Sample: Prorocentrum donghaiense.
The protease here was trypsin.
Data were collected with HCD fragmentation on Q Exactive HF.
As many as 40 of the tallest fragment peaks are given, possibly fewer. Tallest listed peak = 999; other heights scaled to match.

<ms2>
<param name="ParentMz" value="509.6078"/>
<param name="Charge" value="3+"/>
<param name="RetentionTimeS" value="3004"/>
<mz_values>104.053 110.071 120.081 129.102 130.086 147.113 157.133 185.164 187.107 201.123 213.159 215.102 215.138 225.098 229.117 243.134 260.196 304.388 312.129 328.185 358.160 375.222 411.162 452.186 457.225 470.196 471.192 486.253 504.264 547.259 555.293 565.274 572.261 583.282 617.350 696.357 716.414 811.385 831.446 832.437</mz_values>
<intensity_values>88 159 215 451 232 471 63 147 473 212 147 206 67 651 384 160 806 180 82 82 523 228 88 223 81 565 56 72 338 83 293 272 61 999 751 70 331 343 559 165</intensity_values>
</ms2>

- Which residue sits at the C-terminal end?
  K (lysine).

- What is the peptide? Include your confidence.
  #1 SHSTGILDVLEDLK (confident)

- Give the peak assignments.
  583.282	b6
260.196	y2
617.350	y5
225.098	b2
470.196	b5
831.446	y7
358.160	int. LED
187.107	int. DV-CO
147.113	y1
129.102	y1-H2O
229.117	int. LD
811.385	b8
504.264	y4
716.414	y6
565.274	b6-H2O
130.086	y1-NH3
375.222	y3
452.186	b5-H2O
201.123	int. LD-CO
215.102	int. DV
243.134	int. LE
110.071	imm(H)
185.164	int. VL-CO
213.159	int. VL
328.185	int. LDV
312.129	b3
457.225	int. DVLE
486.253	y4-H2O
696.357	b7
215.138	int. LE-CO

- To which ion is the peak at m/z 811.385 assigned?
  m/z 811.385 is assigned as b8, that is, the first 8 residues (SHSTGILD), charge 1+.

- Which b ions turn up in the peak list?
  b2, b3, b5, b6, b7 and b8.

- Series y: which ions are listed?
  y1, y2, y3, y4, y5, y6 and y7.